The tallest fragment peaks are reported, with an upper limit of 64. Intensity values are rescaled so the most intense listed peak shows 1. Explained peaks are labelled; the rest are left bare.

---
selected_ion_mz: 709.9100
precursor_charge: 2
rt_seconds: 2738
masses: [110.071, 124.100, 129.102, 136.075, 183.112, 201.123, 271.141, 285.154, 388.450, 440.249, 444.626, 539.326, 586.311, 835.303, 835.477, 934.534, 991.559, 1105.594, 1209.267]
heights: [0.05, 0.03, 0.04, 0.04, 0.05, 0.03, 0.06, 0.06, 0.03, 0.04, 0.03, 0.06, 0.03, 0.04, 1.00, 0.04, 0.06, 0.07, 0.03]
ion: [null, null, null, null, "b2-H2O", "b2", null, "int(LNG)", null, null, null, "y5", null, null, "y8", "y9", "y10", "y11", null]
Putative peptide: VTLNGVPAQPLGPR - 0.90
Modified residues: none | Theoretical neutral mass: 1417.8041 Da | Share of listed intensity explained: 77% | Cleavages seen: 6 of 13 | Neutral mass: 1417.805 Da

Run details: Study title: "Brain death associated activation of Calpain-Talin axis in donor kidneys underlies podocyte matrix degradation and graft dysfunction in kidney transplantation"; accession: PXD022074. The sample originates from Homo sapiens. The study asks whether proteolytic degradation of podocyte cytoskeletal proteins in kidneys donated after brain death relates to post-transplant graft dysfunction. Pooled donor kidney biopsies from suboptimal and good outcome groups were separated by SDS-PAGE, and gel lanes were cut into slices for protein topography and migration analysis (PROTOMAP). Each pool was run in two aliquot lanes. Sample details: run type: fraction series; material: kidney cortex biopsy, pooled; fraction: gel slice 08. Digestion was done with trypsin. Instrument for these spectra: Q Exactive HF.